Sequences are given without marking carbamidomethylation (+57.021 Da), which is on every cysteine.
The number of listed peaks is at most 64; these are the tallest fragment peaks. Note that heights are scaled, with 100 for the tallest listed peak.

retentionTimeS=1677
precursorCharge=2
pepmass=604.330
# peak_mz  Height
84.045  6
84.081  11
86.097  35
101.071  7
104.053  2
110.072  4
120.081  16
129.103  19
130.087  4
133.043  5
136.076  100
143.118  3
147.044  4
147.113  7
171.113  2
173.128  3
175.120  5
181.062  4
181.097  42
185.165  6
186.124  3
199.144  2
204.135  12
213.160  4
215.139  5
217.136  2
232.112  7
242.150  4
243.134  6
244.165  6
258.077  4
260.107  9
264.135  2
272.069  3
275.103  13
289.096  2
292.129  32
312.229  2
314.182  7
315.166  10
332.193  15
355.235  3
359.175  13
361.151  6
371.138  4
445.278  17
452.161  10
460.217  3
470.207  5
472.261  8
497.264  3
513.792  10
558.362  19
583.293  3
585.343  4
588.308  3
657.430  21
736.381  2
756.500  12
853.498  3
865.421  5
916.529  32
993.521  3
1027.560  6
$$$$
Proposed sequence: YQCVVLLQGK - 0.99
Mods: only the fixed ones
Theoretical neutral mass: 1206.6431 Da
Intensity explained: 73%
Cleavages seen: 8 of 9
From protein: Arginine--tRNA ligase, cytoplasmic (RARS1, P54136)
Protein positions: 291-300
Species: Homo sapiens
What each peak is:
| m/z | ion |
|---|---|
| 84.045 | imm. Q-NH3 |
| 84.081 | imm. K-NH3 |
| 86.097 | imm. L/I |
| 101.071 | imm. Q |
| 129.103 | y1-H2O |
| 130.087 | y1-NH3 |
| 133.043 | imm. C(cam) |
| 136.076 | imm. Y |
| 147.113 | y1 |
| 185.165 | int(VL-CO) |
| 186.124 | y2-H2O |
| 199.144 | int(VV) |
| 204.135 | y2 |
| 213.160 | int(VL) |
| 232.112 | int(CV-CO) |
| 242.150 | int(LQ) |
| 260.107 | int(CV) |
| 264.135 | a2 |
| 275.103 | b2-NH3 |
| 289.096 | int(QC) |
| 292.129 | b2 |
| 312.229 | int(VVL) |
| 314.182 | y3-H2O |
| 315.166 | y3-NH3 |
| 332.193 | y3 |
| 355.235 | int(LLQ) |
| 359.175 | int(CVV) |
| 445.278 | y4 |
| 452.161 | b3 |
| 472.261 | int(CVVL) |
| 558.362 | y5 |
| 657.430 | y6 |
| 756.500 | y7 |
| 916.529 | y8 |
| 1027.560 | y9-NH3 |

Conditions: The sample was prepared from Homo sapiens. Ion dissociation was performed by HCD.